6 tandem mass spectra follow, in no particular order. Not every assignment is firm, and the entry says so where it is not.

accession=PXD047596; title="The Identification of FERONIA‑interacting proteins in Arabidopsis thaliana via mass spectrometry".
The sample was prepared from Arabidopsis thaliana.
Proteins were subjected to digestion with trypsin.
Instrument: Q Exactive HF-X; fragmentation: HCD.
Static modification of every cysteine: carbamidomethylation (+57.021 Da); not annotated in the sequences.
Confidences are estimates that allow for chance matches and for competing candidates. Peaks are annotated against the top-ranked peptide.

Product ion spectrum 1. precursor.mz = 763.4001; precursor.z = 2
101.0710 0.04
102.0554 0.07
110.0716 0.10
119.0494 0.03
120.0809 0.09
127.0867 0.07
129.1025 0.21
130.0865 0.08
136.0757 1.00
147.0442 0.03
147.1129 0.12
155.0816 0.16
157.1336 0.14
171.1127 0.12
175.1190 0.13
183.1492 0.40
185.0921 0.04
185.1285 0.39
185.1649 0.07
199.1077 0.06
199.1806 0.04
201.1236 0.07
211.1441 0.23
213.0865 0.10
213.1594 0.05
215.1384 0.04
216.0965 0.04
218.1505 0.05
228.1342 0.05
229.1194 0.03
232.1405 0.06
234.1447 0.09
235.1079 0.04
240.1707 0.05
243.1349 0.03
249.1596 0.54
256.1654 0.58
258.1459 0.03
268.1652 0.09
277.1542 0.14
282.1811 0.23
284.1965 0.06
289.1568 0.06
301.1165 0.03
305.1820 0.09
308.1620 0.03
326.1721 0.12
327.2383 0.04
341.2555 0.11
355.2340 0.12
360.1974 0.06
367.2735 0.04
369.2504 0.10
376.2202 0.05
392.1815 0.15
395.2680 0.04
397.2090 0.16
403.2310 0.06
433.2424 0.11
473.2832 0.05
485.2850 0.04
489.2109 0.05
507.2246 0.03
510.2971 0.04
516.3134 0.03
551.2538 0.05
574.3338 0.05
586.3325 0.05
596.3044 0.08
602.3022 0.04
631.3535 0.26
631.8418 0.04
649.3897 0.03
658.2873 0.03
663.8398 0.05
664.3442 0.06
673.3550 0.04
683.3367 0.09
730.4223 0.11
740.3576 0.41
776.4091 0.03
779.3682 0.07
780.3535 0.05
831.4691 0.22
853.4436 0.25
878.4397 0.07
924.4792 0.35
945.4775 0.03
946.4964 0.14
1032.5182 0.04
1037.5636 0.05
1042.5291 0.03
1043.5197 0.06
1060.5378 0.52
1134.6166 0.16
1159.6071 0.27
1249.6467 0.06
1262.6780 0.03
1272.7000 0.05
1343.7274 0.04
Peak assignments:
y1-H2O: 129.1025
y1-NH3: 130.0865
Y immonium: 136.0757
y1: 147.1129
y2: 234.1447
a2: 249.1596
IGS internal: 258.1459
b2: 277.1542
PIA internal: 282.1811
y3: 305.1820
LDP internal: 326.1721
IAIG internal: 355.2340
y4: 376.2202
b3: 392.1815
PIAI internal: 395.2680
DPIA internal: 397.2090
y5: 433.2424
y6: 596.3044
b6: 673.3550
y7: 683.3367
y8: 740.3576
y9: 853.4436
y10: 924.4792
y11: 1037.5636
y12: 1134.6166
y13: 1249.6467
Call: YLDPIAIGSYGAASK
Probability correct: 99%
PTMs: none
From protein: Subtilisin-like protease SBT1.6 (SBT1.6, O49607)

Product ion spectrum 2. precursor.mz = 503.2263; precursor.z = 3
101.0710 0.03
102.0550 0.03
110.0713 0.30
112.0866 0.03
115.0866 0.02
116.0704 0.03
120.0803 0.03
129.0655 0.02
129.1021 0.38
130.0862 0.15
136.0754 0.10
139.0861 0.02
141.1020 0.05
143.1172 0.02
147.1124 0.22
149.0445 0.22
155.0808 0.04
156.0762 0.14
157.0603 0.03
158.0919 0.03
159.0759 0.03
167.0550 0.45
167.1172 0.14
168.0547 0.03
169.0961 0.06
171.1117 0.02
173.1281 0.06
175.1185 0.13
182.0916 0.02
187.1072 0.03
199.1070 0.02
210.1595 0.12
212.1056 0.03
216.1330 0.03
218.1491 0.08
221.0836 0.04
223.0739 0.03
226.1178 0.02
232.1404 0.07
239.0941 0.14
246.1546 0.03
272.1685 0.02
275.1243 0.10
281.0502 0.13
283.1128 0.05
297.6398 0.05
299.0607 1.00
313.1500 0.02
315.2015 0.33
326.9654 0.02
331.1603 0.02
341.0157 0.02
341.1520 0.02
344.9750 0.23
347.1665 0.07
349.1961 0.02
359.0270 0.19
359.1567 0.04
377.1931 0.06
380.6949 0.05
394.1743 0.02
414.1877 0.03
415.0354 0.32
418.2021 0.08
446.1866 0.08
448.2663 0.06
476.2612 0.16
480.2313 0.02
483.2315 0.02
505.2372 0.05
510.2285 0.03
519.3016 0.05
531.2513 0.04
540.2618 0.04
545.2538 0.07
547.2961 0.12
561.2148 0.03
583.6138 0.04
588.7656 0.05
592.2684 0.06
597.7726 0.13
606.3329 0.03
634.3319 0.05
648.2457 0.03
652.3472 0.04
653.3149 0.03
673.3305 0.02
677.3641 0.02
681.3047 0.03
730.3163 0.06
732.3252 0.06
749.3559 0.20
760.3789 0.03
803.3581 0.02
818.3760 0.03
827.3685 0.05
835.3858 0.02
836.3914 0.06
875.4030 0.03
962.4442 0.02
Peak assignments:
E immonium: 102.0550
H immonium: 110.0713
R-NH3 immonium: 112.0866
Y immonium: 136.0754
y1-NH3: 158.0919
y1: 175.1185
b3++: 212.1056
y2: 232.1404
b5++: 297.6398
b6++: 341.1520
y3: 347.1665
y7++: 414.1877
b4: 480.2313
y4: 510.2285
a6: 653.3149
b6: 681.3047
y6: 730.3163
y7: 827.3685
b8: 835.3858
Call: REHGNSPGYYDGR
Probability correct: 90%
PTMs: none
From protein: Ribulose bisphosphate carboxylase small subunit 1A, chloroplastic (RBCS-1A, P10795)

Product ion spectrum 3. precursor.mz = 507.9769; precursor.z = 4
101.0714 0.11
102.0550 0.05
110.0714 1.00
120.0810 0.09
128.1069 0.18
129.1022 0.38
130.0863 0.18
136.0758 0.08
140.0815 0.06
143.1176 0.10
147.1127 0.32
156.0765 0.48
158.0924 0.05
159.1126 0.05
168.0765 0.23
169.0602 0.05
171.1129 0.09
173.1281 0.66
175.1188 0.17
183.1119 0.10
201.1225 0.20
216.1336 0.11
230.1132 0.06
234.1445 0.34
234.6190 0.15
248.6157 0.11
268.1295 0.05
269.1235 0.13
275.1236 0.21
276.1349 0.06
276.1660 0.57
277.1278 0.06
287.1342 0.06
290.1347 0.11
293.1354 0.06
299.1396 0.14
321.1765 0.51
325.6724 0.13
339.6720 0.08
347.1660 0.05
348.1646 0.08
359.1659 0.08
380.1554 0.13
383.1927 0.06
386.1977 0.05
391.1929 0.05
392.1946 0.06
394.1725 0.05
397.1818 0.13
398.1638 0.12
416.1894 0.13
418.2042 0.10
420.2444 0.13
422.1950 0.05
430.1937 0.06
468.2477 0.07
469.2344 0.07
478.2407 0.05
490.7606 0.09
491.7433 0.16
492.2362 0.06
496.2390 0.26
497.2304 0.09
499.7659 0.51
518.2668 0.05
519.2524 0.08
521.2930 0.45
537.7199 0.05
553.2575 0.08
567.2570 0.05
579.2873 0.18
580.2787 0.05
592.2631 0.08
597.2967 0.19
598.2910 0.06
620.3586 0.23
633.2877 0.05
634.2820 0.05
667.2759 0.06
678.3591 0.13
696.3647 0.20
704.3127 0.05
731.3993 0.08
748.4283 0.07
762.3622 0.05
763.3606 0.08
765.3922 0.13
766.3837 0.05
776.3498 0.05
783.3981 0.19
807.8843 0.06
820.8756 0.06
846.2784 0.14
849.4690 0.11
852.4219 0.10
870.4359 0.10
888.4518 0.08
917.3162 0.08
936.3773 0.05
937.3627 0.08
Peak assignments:
Q immonium: 101.0714
H immonium: 110.0714
y1-NH3: 158.0924
y1: 175.1188
b4++: 248.6157
y2: 276.1660
b5-H2O++: 290.1347
b5++: 299.1396
b6-H2O++: 339.6720
b3: 359.1659
b7-H2O++: 383.1927
y3: 391.1929
b7++: 392.1946
SATH internal: 397.1818
b12+++: 422.1950
b9-H2O++: 469.2344
b9++: 478.2407
y4: 519.2524
y9++: 537.7199
y5: 634.2820
y12++: 667.2759
y8: 937.3627
Call: SRDHTVSATHGDMDQN(deam)TR
Probability correct: 99%
PTMs: deamidation on N16

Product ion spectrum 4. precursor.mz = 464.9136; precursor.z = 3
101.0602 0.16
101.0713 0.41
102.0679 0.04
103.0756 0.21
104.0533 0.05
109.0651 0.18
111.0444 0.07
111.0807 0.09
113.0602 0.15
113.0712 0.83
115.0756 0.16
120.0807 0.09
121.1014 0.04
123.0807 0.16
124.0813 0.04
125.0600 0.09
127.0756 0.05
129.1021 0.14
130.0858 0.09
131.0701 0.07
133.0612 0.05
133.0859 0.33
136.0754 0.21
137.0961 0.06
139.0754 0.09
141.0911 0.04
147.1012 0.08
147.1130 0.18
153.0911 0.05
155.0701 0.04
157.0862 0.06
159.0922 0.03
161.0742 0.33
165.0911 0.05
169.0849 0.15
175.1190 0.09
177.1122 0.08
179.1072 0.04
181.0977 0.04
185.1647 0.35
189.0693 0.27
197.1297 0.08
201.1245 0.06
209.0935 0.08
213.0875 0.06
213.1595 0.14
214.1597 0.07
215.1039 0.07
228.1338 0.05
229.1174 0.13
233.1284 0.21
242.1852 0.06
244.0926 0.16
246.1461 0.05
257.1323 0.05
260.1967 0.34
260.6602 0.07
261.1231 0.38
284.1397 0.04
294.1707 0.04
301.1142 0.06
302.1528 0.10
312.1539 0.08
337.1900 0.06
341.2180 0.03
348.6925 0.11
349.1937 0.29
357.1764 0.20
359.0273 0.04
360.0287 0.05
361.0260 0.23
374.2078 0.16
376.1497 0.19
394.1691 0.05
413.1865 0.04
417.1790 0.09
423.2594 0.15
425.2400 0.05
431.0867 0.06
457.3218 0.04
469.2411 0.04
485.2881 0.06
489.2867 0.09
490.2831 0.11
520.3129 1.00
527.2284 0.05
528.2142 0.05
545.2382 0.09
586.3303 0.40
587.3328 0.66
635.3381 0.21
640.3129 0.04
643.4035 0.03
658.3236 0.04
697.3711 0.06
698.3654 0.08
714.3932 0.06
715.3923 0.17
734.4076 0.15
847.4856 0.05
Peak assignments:
Q immonium: 101.0713
M immonium: 104.0533
y1-H2O: 129.1021
y1-NH3: 130.0858
Y immonium: 136.0754
y1: 147.1130
a2: 161.0742
b2: 189.0693
y2-H2O: 242.1852
y2: 260.1967
y4++: 260.6602
b3-H2O: 284.1397
b3: 302.1528
VDP internal: 312.1539
QIV internal: 341.2180
LDQ internal: 357.1764
PYL internal: 374.2078
DPY internal: 376.1497
b4: 417.1790
y3: 423.2594
IVDP internal: 425.2400
y4: 520.3129
b5-H2O: 527.2284
b5-NH3: 528.2142
b5: 545.2382
y5: 635.3381
b6-H2O: 640.3129
b6: 658.3236
y6: 734.4076
y7: 847.4856
Call: GMLDQIVDPYLK at M+1
Probability correct: 99%
PTMs: none

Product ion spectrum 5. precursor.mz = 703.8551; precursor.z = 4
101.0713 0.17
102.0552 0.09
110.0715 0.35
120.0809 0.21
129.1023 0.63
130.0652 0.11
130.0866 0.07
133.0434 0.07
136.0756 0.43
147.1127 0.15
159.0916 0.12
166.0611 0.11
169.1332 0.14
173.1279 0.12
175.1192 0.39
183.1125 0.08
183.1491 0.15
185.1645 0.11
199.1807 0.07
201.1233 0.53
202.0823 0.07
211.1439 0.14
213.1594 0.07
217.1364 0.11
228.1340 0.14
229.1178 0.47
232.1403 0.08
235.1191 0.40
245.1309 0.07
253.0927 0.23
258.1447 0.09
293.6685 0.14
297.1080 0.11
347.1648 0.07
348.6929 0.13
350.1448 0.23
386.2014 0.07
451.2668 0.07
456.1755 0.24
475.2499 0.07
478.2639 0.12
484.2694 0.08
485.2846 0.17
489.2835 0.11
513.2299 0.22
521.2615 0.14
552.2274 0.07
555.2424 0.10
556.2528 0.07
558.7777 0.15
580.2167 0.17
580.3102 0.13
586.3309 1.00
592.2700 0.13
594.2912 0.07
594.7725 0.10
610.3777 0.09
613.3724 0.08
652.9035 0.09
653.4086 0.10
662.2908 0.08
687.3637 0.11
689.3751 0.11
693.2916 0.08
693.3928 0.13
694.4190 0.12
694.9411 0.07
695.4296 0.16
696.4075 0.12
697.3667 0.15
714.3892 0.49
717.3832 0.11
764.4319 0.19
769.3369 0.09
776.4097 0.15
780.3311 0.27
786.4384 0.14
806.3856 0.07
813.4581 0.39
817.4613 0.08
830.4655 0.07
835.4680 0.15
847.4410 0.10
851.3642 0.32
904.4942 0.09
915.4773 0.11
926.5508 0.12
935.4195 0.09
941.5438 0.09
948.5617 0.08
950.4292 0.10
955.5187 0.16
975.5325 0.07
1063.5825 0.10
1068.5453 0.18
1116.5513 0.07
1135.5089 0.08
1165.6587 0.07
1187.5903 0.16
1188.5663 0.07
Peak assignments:
Q immonium: 101.0713
E immonium: 102.0552
H immonium: 110.0715
Y immonium: 136.0756
y1: 175.1192
a2: 201.1233
b2: 229.1178
PHD internal: 350.1448
y3: 451.2668
y4: 580.3102
y5: 693.3928
y6: 764.4319
y7-H2O: 817.4613
y7: 835.4680
y9: 1063.5825
y19++: 1068.5453
Call: DIVPHDPN(deam)GQARPDHVDLAALEIYR
Probability correct: 75%

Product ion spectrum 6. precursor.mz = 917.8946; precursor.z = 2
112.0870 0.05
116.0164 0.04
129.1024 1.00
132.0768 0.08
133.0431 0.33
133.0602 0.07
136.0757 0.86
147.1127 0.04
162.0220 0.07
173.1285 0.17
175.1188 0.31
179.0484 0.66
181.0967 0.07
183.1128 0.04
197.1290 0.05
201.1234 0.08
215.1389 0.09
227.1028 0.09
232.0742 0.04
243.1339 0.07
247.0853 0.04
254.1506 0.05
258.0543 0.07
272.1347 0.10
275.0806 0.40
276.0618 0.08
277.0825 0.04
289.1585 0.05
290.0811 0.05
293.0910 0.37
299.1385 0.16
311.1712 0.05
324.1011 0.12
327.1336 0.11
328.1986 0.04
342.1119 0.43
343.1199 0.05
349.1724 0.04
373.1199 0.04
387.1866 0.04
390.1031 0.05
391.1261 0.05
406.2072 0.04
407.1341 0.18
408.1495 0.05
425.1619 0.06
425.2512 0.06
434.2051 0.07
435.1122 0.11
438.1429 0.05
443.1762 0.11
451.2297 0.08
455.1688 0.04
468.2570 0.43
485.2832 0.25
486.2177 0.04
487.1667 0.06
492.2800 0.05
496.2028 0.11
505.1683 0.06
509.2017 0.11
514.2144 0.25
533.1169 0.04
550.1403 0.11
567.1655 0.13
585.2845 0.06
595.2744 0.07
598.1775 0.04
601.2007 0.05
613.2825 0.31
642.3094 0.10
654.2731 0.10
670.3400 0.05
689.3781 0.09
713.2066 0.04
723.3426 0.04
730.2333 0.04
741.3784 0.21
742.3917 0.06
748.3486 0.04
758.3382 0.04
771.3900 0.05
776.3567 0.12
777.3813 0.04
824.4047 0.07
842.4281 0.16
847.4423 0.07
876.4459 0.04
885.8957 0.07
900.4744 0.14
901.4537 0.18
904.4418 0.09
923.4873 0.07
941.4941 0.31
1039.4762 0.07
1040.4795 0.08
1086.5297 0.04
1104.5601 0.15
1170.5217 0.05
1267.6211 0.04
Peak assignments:
y1-H2O: 129.1024
C(cam) immonium: 133.0431
y1: 147.1127
a2: 173.1285
b2-H2O: 183.1128
b2: 201.1234
b3-H2O: 254.1506
y3: 349.1724
y4: 509.2017
y6: 723.3426
y10: 1039.4762
y10 isotope: 1040.4795
y11: 1170.5217
Call: LSACETMGSATTICSDK at M+3
Probability correct: 50%